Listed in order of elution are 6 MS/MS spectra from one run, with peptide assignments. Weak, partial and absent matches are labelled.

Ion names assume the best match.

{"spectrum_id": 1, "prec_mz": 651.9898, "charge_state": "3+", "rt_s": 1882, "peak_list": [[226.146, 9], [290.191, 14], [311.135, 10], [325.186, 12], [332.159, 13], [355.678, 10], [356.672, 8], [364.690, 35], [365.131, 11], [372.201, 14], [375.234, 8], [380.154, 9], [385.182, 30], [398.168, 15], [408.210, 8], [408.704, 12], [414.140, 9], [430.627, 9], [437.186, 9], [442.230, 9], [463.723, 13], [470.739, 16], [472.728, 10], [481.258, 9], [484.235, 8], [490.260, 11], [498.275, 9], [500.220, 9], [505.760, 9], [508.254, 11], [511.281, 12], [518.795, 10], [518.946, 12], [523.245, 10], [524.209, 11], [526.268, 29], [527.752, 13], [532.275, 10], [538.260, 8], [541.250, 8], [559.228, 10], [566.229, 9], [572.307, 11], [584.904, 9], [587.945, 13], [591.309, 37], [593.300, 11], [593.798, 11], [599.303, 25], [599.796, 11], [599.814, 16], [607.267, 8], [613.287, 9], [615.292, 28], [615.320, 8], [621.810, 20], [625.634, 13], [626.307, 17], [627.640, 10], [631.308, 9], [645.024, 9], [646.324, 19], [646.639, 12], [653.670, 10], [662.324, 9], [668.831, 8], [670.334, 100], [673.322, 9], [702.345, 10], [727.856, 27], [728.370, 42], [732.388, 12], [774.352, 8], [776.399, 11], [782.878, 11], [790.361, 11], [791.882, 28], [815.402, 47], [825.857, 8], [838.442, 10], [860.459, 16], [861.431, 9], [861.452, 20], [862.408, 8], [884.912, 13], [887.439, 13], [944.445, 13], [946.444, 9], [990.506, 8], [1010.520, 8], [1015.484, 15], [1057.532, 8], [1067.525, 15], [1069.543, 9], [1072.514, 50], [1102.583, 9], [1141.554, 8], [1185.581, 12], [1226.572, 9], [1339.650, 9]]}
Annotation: 375.234 -> y3 +SLR | 490.260 -> y4 +D | 591.309 -> y5 +T | 728.370 -> y6 +H | 364.690 -> y6^2 | 815.402 -> y7 +S | 408.210 -> y7^2 | 944.445 -> y8 +E | 472.728 -> y8^2 | 1015.484 -> y9 +A | 1072.514 -> y10 +G | 1185.581 -> y11 +L | 593.300 -> y11^2 | 621.810 -> y12^2 +G | 1339.650 -> y13 +P | 670.334 -> y13^2 | 791.882 -> y15^2 +EN | 884.912 -> y16^2 +W | 372.201 -> b2 +(+57.02)-KW | 615.292 -> b4 +EN | 356.672 -> b5^2 +P | 385.182 -> b6^2 +G | 1010.520 -> b9 +LGA | 505.760 -> b9^2 | 1226.572 -> b11 +ES | 790.361 -> b14^2 +HTD | 355.678 -> y6-H2O^2 | 463.723 -> y8-H2O^2 | 527.752 -> y10-H2O^2 | 613.287 -> y12-NH3^2 | 782.878 -> y15-H2O^2 | 673.322 -> b12-H2O^2 | 325.186 -> PGLG internal | 398.168 -> ENPG internal | 593.798 -> y11^2 iso1
Peptide: (+57.02)-KWENPGLGAESHTDSLR
ID confidence: 0.90
Mass error: +6.9 ppm | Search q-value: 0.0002 | Precursor neutral mass: 1952.948 Da

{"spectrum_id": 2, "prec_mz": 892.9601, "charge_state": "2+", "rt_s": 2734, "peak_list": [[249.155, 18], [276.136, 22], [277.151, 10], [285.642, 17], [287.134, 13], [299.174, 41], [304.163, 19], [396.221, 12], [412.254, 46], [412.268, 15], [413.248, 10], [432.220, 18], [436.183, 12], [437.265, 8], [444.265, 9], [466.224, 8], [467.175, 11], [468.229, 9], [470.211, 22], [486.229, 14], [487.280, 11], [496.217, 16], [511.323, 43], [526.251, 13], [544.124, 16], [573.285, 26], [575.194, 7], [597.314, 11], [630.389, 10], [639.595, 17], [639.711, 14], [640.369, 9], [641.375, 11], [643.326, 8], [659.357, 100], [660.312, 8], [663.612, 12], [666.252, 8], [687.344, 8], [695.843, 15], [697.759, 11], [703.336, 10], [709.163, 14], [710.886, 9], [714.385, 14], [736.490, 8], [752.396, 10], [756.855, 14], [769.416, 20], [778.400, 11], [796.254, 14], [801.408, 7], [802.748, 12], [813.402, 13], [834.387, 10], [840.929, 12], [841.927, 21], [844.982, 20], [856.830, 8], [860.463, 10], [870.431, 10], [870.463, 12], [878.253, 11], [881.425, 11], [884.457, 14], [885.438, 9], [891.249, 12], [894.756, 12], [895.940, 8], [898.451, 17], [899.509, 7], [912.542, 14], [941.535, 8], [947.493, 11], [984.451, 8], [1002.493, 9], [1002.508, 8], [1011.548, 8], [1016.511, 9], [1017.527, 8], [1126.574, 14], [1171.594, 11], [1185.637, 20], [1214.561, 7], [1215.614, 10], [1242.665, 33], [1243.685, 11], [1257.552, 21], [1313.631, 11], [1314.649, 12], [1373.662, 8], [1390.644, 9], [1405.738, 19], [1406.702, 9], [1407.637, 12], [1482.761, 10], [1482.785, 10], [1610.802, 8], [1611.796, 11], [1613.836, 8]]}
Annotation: 304.163 -> y2 +ER | 432.220 -> y3 +Q | 659.357 -> y5 +RA | 1016.511 -> y8 +ELD | 573.285 -> y9^2 +E | 1373.662 -> y11 +VE | 687.344 -> y11^2 | 299.174 -> b2 +(+57.02)-IQ | 412.254 -> b3 +L | 511.323 -> b4 +V | 640.369 -> b5 +E | 769.416 -> b6 +E | 898.451 -> b7 +E | 1011.548 -> b8 +L | 1126.574 -> b9 +D | 1610.802 -> b13 | 287.134 -> y2-NH3 | 486.229 -> y4-NH3 | 870.431 -> y7-NH3 | 1257.552 -> y10-NH3 | 752.396 -> b6-NH3 | 881.425 -> b7-NH3 | 870.463 -> a7 | 884.457 -> precursor-NH3^2 | 1611.796 -> b13 iso1
Peptide: (+57.02)-IQLVEEELDRAQER
ID confidence: 0.70
Precursor neutral mass: 1783.906 Da

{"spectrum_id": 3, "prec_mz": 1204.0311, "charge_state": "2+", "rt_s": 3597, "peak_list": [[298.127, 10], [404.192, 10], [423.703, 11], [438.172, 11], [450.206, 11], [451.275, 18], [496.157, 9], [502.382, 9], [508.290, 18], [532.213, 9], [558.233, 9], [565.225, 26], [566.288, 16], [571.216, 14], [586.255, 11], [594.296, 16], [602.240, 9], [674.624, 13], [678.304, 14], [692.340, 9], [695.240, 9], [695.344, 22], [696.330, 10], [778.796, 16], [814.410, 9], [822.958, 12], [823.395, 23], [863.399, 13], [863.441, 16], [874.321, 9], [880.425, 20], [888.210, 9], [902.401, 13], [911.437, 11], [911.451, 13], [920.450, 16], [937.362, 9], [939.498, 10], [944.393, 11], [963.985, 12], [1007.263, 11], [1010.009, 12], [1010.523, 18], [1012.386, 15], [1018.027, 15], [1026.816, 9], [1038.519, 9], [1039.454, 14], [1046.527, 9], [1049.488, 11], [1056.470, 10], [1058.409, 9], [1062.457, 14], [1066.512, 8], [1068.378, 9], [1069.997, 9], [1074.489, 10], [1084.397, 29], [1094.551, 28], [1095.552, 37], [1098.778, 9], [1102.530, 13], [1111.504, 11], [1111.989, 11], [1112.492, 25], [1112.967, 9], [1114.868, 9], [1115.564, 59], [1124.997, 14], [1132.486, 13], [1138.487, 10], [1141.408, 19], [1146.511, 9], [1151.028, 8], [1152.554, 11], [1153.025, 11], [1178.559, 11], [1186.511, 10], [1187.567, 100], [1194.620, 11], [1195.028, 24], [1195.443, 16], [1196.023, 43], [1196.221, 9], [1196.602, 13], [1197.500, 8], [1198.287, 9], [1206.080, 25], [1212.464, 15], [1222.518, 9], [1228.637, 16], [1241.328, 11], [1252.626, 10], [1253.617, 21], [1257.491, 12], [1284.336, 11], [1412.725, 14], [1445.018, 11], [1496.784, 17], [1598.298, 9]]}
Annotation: 451.275 -> y3 +YLR | 566.288 -> y4 +D | 695.344 -> y5 +E | 823.395 -> y6 +Q | 1094.551 -> y9 +GTI | 1111.504 -> y18^2 | 404.192 -> b4 | 1012.386 -> b8 | 1141.408 -> b9 +E | 1212.464 -> b10 +A | 678.304 -> y5-NH3 | 1178.559 -> y10-NH3 | 1138.487 -> y19-NH3^2 | 1195.443 -> b10-NH3 | 1195.028 -> precursor-H2O^2 | 1095.552 -> y9 iso1
Peptide: NAFAC(+57.02)FDE(+57.02)EATGTIQEDYLR
ID confidence: 0.25
Runners-up: NAFAC(+57.02)FD(+57.02)EEATGTIQEDYLR (prob. 0.20); (+57.02)-NAFAC(+57.02)FDEEATGTIQEDYLR (prob. 0.15); NAFAC(+57.02)FDEE(+57.02)ATGTIQEDYLR (prob. 0.10)
The site of the modification is ambiguous.
Precursor neutral mass: 2406.048 Da

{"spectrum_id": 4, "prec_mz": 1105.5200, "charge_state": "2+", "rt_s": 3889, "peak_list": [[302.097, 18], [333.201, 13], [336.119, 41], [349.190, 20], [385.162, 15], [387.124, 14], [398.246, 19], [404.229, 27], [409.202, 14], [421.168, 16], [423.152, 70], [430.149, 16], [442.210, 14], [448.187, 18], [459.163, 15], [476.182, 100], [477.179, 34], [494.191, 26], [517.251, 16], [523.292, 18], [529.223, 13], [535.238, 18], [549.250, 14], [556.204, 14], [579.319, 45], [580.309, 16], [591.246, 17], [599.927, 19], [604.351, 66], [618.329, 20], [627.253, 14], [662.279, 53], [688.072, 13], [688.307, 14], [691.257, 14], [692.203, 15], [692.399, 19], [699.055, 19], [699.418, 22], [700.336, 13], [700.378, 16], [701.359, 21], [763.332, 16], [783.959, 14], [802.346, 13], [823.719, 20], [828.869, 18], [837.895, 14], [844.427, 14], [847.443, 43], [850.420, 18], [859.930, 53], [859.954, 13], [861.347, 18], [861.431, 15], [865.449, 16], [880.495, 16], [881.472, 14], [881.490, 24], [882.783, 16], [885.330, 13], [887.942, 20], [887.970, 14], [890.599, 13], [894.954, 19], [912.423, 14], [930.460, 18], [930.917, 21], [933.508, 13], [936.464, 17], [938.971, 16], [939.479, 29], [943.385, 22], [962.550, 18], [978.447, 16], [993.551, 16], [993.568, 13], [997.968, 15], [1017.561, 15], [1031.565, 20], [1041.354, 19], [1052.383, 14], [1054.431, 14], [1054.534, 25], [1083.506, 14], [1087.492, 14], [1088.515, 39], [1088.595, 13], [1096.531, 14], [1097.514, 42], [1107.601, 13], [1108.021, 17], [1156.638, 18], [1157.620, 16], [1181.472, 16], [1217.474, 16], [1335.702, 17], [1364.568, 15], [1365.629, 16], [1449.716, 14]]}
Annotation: 409.202 -> y3 +DFK | 579.319 -> y5 +GI | 692.399 -> y6 +I | 880.495 -> y8 +ST | 993.568 -> y9 +I | 1156.638 -> y10 +Y | 1054.431 -> b9 | 1217.474 -> b10 +Y | 1096.531 -> precursor-H2O^2
Peptide: FAEDNFN(+0.98)NTYISTIGIDFK
ID confidence: 0.20
Runners-up: FAEDN(+0.98)FNNTYISTIGIDFK (prob. 0.20); FAEDNFNN(+0.98)TYISTIGIDFK (prob. 0.10)
The site of the modification is ambiguous.
Precursor neutral mass: 2209.025 Da

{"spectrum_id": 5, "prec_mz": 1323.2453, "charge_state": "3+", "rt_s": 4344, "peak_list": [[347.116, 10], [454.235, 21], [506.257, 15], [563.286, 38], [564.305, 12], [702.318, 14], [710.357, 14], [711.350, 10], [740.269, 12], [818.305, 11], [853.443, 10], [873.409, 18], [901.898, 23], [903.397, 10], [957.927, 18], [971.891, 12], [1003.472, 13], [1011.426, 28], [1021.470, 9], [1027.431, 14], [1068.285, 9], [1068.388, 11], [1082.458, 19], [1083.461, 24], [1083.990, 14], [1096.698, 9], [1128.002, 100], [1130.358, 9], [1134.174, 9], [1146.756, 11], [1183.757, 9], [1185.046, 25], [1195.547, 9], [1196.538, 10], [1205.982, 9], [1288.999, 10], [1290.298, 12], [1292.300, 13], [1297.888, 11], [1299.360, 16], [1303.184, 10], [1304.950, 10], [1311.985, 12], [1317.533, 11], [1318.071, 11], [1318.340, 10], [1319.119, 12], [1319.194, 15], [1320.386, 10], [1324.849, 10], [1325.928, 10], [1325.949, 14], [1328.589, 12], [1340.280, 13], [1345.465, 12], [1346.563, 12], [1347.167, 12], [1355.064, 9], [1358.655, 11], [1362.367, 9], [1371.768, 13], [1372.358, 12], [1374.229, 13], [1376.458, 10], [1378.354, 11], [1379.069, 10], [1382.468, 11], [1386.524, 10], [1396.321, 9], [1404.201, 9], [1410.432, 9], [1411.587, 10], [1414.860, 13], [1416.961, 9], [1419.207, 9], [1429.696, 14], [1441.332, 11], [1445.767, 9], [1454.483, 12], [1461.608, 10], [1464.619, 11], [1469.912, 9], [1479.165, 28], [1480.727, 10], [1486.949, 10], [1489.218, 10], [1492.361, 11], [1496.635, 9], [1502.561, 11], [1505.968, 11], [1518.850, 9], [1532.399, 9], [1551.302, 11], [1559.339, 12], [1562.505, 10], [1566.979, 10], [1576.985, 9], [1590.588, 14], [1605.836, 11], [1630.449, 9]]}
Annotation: 506.257 -> y4 | 563.286 -> y5 +G | 710.357 -> y6 +F | 873.409 -> y7 +Y | 957.927 -> y15^2 | 1128.002 -> y18^2 +PNE | 347.116 -> b2 +C(+57.02)W | 740.269 -> b5 +TYE | 1011.426 -> b8 +TAV | 1082.458 -> b9 +A | 1195.547 -> b10 +L | 1083.461 -> b9 iso1
Peptide: C(+57.02)WTYETAVALDC(+57.02)EIPNELPYNDYFEYFGPDFK selected as M+1
ID confidence: 0.75
Precursor neutral mass: 3966.714 Da (M+1 peak)

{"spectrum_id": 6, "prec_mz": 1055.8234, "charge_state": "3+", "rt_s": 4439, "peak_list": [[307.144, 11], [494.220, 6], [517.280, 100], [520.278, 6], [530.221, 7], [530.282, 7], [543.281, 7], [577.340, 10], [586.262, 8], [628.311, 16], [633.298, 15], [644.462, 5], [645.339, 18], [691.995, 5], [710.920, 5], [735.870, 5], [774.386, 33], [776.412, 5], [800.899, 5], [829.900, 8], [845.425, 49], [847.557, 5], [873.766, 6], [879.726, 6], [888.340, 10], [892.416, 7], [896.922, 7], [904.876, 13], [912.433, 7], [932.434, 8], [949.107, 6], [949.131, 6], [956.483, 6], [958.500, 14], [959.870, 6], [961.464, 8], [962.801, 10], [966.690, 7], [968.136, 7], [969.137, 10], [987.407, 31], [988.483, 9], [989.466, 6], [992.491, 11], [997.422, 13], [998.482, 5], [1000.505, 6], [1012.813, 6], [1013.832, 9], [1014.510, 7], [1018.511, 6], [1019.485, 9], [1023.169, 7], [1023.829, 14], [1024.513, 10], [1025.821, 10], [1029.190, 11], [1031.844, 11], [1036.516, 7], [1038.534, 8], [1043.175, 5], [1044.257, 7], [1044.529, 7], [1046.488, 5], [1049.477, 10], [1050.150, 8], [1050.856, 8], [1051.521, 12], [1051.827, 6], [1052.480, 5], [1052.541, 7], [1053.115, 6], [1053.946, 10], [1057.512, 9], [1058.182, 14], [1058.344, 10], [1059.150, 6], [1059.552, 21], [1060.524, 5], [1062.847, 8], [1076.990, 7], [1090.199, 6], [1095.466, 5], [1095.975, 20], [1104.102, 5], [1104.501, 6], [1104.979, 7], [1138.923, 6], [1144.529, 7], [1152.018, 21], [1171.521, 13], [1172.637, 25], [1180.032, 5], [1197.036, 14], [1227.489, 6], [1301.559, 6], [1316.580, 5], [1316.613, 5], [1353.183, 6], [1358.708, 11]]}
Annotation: 307.144 -> y2 +C(+57.02)K | 517.280 -> y4 +PI | 645.339 -> y5 +Q | 774.386 -> y6 +E | 845.425 -> y7 +A | 958.500 -> y8 +L | 1059.552 -> y9 +T | 530.282 -> y9^2 | 1172.637 -> y10 +L | 1358.708 -> y11 +W | 530.221 -> b4 | 888.340 -> b7 +DEN | 987.407 -> b8 +V | 1171.521 -> b10 +AL | 628.311 -> y5-NH3 | 989.466 -> y16-NH3^2 | 1050.150 -> precursor-NH3^3
Peptide: (+57.02)-TQDQDENVALEAC(+57.02)EFWLTLAEQPIC(+57.02)K
ID confidence: 0.65
Precursor neutral mass: 3164.448 Da

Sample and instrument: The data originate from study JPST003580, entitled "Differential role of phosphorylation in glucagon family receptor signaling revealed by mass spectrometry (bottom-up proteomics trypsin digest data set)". The analysed material came from Homo sapiens. Sample conditions: strain: FreeStyle 293-F; material: cells; treatment: vehicle (DMSO); time: 10 min. The protease here was trypsin.